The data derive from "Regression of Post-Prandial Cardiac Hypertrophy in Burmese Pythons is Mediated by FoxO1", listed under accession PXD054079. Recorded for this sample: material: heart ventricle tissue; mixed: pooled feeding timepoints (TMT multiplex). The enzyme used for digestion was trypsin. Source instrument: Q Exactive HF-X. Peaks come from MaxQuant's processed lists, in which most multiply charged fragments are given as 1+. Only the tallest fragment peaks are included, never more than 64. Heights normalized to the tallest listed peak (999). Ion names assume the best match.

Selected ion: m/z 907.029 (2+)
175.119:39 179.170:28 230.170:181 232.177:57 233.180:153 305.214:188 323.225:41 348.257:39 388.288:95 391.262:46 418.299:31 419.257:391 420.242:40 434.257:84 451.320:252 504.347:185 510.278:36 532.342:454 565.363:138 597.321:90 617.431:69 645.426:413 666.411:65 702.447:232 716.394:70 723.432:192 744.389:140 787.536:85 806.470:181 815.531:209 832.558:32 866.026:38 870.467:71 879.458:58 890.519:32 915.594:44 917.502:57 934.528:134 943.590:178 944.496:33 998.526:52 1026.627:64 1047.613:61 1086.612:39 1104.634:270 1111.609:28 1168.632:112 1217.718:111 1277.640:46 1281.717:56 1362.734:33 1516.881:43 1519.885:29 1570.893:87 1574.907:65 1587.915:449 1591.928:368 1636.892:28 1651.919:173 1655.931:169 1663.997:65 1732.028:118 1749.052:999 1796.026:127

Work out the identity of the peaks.
y1 at 451.320, y2 at 565.363, y3 at 666.411, y4 at 723.432, y5 at 870.467, y6 at 998.526, y7 at 1111.609, y8 at 1168.632, y9 at 1281.717, b1 at 419.257, b2 at 532.342, b3 at 645.426, b4 at 702.447, b5 at 815.531, b6 at 943.590, b10 at 1362.734, y5-CH4SO at 806.470, y6-CH4SO at 934.528, y7-CH4SO at 1047.613, y8-CH4SO at 1104.634, y9-CH4SO at 1217.718, b7-CH4SO at 1026.627, a1 at 391.262, a2 at 504.347, a3 at 617.431, a5 at 787.536, a6 at 915.594, tag ion at 305.214

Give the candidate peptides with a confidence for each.
[+304.2071]-NIIGLQM[+15.9949]GTNK[+304.2071], 99%

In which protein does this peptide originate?
Calponin (CNN1, A0A9F2NI02), residues 162 to 172.